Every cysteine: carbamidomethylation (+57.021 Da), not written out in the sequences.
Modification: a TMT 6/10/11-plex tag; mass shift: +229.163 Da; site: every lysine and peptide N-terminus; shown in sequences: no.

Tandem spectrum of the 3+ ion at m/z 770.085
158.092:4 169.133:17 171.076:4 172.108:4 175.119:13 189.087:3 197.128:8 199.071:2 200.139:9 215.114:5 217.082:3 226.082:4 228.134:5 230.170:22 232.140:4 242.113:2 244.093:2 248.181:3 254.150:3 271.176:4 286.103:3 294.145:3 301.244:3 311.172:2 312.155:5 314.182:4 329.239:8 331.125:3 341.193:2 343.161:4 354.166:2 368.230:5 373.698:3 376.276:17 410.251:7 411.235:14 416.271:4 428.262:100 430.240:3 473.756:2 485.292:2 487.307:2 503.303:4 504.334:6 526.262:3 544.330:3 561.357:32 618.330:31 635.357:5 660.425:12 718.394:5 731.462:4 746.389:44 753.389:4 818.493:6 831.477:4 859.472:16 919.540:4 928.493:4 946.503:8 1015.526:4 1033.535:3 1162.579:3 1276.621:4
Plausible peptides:
1. VSSDQLSSENLTSAVGQK	near certain
Calculated monoisotopic mass: 2307.2324 Da
Bonds covered: 17 of 17
Peak labels: int TS-H2O at 171.076, int TS at 189.087, int SE-H2O at 199.071, int NL-CO at 200.139, int SE at 217.082, int NL at 228.134, tag ion at 230.170, int DQ at 244.093, a1 at 301.244, b1 at 329.239, int SDQ at 331.125, y1 at 376.276, b2 at 416.271, b3-H2O at 485.292, y2-NH3 at 487.307, b3 at 503.303, y2 at 504.334, y3-NH3 at 544.330, y3 at 561.357, b4 at 618.330, y4 at 660.425, a5 at 718.394, y5 at 731.462, b5 at 746.389, y6 at 818.493, a6 at 831.477, b6 at 859.472, y7 at 919.540, b7-H2O at 928.493, b7 at 946.503, b8-H2O at 1015.526, b8 at 1033.535, b9 at 1162.579, b10 at 1276.621

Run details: Sample origin: Rattus norvegicus. The sample: material: whole brain. Digested with trypsin. Instrument and fragmentation method: Orbitrap Fusion, HCD.